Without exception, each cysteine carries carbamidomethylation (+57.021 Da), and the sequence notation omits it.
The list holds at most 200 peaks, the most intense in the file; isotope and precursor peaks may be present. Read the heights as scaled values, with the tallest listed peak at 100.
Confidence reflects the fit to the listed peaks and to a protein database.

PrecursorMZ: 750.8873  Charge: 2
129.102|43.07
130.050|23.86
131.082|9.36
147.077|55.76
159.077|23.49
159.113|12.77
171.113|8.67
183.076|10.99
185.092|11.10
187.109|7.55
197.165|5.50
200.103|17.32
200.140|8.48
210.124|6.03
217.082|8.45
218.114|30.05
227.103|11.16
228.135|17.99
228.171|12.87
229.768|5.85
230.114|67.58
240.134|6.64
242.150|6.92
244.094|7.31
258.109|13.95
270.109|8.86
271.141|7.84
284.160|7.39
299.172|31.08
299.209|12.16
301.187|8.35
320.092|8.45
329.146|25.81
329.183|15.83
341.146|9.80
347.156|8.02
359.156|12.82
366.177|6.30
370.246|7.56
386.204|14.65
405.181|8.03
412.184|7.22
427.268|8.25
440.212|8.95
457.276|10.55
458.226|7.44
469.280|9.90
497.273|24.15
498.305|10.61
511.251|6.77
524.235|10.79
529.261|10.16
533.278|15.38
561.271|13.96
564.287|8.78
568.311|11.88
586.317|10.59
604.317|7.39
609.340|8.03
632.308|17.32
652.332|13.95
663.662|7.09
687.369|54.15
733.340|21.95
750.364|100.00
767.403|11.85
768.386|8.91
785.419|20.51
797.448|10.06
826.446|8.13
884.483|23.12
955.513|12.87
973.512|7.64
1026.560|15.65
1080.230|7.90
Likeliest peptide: SAAVEAKQVAAQEAQ
How sure: 99%
Molecular formula: C62H105N19O24
Theoretical neutral mass: 1499.7580 Da
Error: +1.4 ppm
Protein match: Mitochondrial prohibitin complex protein 2 (phb-2, P50093)
Location: 193-207
Species: Caenorhabditis elegans
Measured neutral mass: 1499.760 Da
Order taken from the database: S1-A2, K7-Q8
Ions assigned:
m/z 130.050: y1-NH3
m/z 131.082: a2
m/z 147.077: y1
m/z 159.077: b2
m/z 200.103: y2-H2O
m/z 218.114: y2
m/z 230.114: b3
m/z 242.150: int(AAV)
m/z 271.141: int(AAQ)
m/z 299.172: int(QVA)
m/z 301.187: a4
m/z 329.146: y3-H2O
m/z 329.183: b4
m/z 347.156: y3
m/z 427.268: int(AKQV)
m/z 440.212: b5-H2O
m/z 458.226: b5
m/z 511.251: b6-H2O
m/z 529.261: b6
m/z 767.403: b8-H2O
m/z 768.386: b8-NH3
m/z 785.419: b8
m/z 884.483: b9
m/z 955.513: b10
m/z 1026.560: b11

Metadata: The sample originates from Caenorhabditis elegans. Experimental condition: strain: syp-4::ha(ie29); gfp::cosa-1(meIs8); genotype: HA-tagged SYP-4, GFP-tagged COSA-1; material: meiotic nuclei from germline; time: young adult (48 hours after L1); medium: peptone-enriched nematode growth medium with E. coli OP50; treatment: bait: anti-HA antibody (SYP-4::HA); extract: anti-HA immunoprecipitation, in-gel digestion. The digestion used chymotrypsin.